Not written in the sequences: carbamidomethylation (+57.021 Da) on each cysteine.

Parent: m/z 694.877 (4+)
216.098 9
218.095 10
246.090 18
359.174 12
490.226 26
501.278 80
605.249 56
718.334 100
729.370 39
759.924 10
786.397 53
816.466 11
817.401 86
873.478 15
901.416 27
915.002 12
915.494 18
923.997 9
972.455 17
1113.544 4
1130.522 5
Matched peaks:
* 216.10 = int NT
* 490.23 = y4
* 605.25 = y5
* 718.33 = y6
* 759.92 = b14²⁺
* 816.47 = b15²⁺
* 817.40 = y7
* 873.48 = b16²⁺
* 915.00 = b17-H2O²⁺
* 915.49 = b17-NH3²⁺
* 924.00 = b17²⁺
Call: IQQHLDKGTLVLDGLNTLVLDEADR
Probability: 90%
Next best: none
Explained intensity: 57%; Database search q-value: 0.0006; From protein: ATP-dependent RNA helicase, specific for 23S rRNA (dbpA, Q88D75); Protein positions: 136-160; Organism: Pseudomonas putida; Observed mass: 2775.479 Da; Order not fixed by the main ion series: I1-G14, E22-R25

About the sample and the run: The sample analysed here came from Pseudomonas putida KT2440. Experimental condition: strain: PaW85 (KT2440 isogenic); material: whole cells; genotype: rluA deletion; medium: M9 glucose + casamino acids; time: mid-log phase. The sample was digested using trypsin. Run on LTQ Orbitrap XL.